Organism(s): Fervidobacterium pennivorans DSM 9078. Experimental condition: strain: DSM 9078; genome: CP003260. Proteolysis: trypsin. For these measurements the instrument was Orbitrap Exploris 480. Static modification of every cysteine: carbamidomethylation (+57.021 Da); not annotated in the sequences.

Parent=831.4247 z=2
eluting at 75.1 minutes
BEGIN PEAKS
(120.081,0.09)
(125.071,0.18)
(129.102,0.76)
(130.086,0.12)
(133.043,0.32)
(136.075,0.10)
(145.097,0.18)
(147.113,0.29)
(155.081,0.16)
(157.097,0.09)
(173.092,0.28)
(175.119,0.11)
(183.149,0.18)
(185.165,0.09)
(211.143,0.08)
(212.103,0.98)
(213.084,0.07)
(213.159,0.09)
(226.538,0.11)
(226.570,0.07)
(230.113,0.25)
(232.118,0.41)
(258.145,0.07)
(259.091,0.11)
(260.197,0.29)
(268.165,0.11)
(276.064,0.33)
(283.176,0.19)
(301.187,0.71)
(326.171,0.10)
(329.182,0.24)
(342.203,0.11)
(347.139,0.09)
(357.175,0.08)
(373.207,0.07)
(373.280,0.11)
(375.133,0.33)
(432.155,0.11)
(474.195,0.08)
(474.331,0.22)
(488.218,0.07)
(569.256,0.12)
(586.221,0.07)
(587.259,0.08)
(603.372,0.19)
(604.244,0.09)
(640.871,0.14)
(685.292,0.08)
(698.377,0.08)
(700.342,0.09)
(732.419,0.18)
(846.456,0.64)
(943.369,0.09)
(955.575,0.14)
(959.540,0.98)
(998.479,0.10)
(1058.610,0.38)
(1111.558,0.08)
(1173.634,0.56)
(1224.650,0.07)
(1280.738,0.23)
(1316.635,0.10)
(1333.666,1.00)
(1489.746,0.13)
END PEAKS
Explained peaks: 147.11: y1, 260.20: y2, 373.28: y3, 474.33: y4, 603.37: y5, 732.42: y6, 846.46: y7, 959.54: y8, 1058.61: y9, 1173.63: y10, 1333.67: y11, 1489.75: y13, 173.09: b2, 230.11: b3, 329.18: b4, 604.24: b6, 129.10: y1-H2O, 130.09: y1-NH3, 1316.64: y11-NH3, 155.08: b2-H2O, 212.10: b3-H2O, 685.29: b7-H2O, 145.10: a2, 301.19: a4, 157.10: internal GV, 185.17: internal VL-CO, 213.16: internal VL, 258.15: internal TGV, 259.09: internal EE, 276.06: internal CD, 357.18: internal LNE, 375.13: internal VCD, 432.16: internal GVCD, 488.22: internal CDVL, 133.04: immonium C(cam)
Putative IDs: {"ATGVCDVLNEETILK": "secure, 99%"}
Molecular formula: C70H120N18O26S
Mass error: +0.4 ppm
Explained intensity: 76%
Bond coverage: 13 of 14
Source protein: Adenosylhomocysteinase (Ferpe_0375, H9UAH2)
Organism: Fervidobacterium pennivorans
Neutral mass: 1660.835 Da
Peptide ends: one end was not made by the enzyme
Order taken from the database: A1-T2